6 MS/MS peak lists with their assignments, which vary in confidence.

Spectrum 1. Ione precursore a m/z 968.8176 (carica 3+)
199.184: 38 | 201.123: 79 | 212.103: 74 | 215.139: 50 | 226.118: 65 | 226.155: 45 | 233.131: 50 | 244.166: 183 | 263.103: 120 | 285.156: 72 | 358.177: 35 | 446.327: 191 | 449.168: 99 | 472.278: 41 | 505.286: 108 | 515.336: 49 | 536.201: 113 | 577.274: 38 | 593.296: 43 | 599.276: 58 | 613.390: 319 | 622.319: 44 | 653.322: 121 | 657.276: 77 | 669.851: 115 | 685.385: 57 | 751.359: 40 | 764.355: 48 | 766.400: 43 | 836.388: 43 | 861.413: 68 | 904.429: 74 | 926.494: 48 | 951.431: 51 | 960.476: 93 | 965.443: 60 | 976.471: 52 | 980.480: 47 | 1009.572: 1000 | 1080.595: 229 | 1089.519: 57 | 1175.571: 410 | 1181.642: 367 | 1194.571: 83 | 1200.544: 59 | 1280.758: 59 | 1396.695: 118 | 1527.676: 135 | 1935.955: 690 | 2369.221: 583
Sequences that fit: {"ADFDSPDINLGHNIDVTAPNLNVDLPK": "90%"}
Backbone bonds with an ion: 8 of 26
What each peak is:
  1009.572 y9
  2369.221 y22
  1181.642 y11
  1080.595 y10
  244.166 y2
  653.322 internal PNLNVD
  263.103 internal DF
  536.201 b5
  505.286 y9^2+
  449.168 b4
  201.123 internal VT
  212.103 internal PN
  285.156 internal NLG
  685.385 y6
  226.155 y2-H2O
  472.278 y4

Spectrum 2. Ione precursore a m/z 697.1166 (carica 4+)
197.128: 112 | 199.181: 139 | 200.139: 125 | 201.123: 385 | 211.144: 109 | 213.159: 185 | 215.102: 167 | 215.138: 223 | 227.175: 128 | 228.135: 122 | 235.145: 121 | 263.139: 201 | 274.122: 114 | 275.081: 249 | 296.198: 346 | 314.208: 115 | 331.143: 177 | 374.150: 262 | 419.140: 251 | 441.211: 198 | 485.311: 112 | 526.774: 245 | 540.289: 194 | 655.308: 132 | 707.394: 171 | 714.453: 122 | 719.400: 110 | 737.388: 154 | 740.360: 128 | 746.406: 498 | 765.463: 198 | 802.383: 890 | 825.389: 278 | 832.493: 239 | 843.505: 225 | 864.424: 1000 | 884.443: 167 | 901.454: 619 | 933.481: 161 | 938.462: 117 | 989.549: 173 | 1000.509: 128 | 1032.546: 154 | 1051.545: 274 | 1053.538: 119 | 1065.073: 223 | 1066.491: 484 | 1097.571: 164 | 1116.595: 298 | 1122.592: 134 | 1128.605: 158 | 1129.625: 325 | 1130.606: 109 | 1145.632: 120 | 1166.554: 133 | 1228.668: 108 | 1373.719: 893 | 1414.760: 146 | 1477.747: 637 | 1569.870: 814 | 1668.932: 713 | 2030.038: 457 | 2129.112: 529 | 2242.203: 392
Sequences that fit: {"GIC[Carbamidomethyl]NVIVADRPLPPEGPVVFDEVHR": "90%"}
Backbone bonds with an ion: 11 of 24
What each peak is:
  802.383 y6
  1477.747 y13
  901.454 y7
  2129.112 y19
  2030.038 y18
  2242.203 y20
  296.198 internal PVV
  374.150 internal C[Carbamidomethyl]NV
  1065.073 y19^2+
  540.289 y4
  331.143 b3
  1097.571 y9
  655.308 y5
  1000.509 y8

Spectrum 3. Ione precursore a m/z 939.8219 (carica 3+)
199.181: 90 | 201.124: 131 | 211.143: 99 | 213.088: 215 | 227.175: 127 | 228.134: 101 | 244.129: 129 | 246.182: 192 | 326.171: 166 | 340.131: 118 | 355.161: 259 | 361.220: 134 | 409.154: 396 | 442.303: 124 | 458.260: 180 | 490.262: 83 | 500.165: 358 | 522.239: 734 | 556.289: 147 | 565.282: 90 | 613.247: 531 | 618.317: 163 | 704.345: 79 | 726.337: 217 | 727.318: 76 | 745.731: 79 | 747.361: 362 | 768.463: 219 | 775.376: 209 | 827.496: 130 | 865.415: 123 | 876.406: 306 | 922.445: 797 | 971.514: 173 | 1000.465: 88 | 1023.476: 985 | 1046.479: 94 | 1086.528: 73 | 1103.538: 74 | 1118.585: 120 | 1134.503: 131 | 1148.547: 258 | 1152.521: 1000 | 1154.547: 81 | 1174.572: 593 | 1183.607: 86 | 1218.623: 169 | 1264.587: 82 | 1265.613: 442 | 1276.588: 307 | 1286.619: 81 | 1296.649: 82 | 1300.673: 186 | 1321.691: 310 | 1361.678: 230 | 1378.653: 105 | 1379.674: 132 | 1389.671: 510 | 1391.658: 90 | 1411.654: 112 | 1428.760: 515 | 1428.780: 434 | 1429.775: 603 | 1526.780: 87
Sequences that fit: {"INDRFEFPEQLPLDEFLQKPDVK": "90%"}
Backbone bonds with an ion: 10 of 22
What each peak is:
  922.445 b7
  1429.775 y12 isotope
  1389.671 b11
  1428.780 y12
  1276.588 b10
  355.161 internal PEQ
  1148.547 b9
  1361.678 a11
  775.376 b6
  246.182 y2
  458.260 y4
  1218.623 y10
  326.171 internal PLD
  827.496 y7
  228.134 b2
  1286.619 b21^2+

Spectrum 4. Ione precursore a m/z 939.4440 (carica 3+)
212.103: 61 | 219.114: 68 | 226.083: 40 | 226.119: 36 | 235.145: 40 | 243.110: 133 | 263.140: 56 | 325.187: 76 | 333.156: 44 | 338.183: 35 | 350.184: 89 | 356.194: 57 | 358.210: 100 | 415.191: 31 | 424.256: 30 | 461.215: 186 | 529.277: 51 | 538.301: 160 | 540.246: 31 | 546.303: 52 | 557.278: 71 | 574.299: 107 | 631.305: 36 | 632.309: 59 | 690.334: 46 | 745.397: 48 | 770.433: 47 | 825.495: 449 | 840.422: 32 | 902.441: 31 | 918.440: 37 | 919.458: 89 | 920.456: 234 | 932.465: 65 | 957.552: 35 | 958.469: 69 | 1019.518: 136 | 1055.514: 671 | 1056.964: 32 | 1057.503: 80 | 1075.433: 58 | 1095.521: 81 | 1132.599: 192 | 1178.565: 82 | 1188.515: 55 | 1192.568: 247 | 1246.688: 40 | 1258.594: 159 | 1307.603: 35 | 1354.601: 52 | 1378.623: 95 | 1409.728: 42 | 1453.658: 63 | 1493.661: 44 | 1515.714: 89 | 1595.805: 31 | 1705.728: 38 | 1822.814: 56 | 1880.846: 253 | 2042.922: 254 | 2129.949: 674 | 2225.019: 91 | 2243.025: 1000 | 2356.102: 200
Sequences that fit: {"FANQILSYGSELDADHPGFTDTVYR": "99%"}
Backbone bonds with an ion: 15 of 24
What each peak is:
  2243.025 y20
  2129.949 y19
  1055.514 y9
  2042.922 y18
  1192.568 y10
  920.456 b8-NH3
  2356.102 y21
  461.215 b4
  538.301 y4
  243.110 internal NQ
  574.299 b5
  1378.623 y12
  2225.019 y20-H2O
  919.458 b8-H2O
  1178.565 y21^2+
  557.278 b5-NH3
  958.469 y8
  219.114 b2
  356.194 internal NQI
  263.140 internal VY
  1822.814 y16
  546.303 a5
  333.156 b3
  1493.661 y13
  235.145 internal VY-CO
  1307.603 y11
  338.183 y2
  1056.964 y19-NH3^2+

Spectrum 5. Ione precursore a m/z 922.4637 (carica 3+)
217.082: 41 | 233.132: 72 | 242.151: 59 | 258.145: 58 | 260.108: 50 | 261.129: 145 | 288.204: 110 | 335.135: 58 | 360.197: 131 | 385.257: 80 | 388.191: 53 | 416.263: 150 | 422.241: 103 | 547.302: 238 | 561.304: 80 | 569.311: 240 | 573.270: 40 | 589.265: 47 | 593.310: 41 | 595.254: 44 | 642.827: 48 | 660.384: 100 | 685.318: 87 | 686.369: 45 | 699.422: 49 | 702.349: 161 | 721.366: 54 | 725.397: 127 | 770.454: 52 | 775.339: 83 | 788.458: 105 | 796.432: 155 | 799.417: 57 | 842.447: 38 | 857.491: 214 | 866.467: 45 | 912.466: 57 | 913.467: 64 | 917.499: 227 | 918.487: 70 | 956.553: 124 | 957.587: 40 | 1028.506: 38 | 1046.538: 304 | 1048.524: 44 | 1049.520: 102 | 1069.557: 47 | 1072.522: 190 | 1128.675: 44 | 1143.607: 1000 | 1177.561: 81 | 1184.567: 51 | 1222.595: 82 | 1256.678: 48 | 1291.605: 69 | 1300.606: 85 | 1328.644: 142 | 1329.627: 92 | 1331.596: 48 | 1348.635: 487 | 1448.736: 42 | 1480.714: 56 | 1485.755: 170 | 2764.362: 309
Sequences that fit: {"GESASSYHSAFSVGLSEIVSATNVPIR": "60%"}
What each peak is:
  857.491 y8
  956.553 y9
  288.204 y2
  385.257 y3
  770.454 y7
  699.422 y6

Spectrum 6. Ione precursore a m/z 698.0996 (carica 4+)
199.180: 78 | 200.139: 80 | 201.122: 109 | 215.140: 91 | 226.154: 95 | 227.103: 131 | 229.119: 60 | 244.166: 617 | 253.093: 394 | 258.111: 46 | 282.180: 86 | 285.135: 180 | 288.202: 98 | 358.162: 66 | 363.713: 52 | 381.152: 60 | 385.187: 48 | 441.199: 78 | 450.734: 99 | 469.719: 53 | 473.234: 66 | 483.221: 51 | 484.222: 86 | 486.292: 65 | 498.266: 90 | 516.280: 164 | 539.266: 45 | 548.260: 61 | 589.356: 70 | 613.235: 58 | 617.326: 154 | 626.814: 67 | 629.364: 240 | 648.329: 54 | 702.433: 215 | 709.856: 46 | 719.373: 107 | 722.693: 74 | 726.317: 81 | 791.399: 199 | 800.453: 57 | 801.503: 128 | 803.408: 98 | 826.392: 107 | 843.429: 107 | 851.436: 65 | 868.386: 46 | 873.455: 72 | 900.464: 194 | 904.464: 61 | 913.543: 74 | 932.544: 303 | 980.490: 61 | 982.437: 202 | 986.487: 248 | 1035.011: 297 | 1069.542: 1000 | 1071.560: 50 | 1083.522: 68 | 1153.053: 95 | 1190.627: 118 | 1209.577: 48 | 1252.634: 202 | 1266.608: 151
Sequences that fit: {"DHQYSLHTLLLDFHPELEDLEPK": "90%"}
Backbone bonds with an ion: 9 of 22
What each peak is:
  1069.542 y9
  244.166 y2
  253.093 b2
  982.437 b8
  791.399 y13^2+
  226.154 y2-H2O
  726.317 b6-H2O
  441.199 b7^2+
  358.162 internal LED
  486.292 y4
  548.260 b9^2+
  381.152 b3
  613.235 b5-H2O
  1071.560 y18-NH3^2+
  709.856 b12-H2O^2+

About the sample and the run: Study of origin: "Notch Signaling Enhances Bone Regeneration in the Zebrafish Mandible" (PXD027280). organism=Danio rerio. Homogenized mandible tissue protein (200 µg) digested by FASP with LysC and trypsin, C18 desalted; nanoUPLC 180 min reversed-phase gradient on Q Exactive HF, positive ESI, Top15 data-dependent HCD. Digested with trypsin. Spectra were acquired on Q Exactive HF. Fragment m/z values are singly charged equivalents where a charge could be assigned, and as recorded otherwise.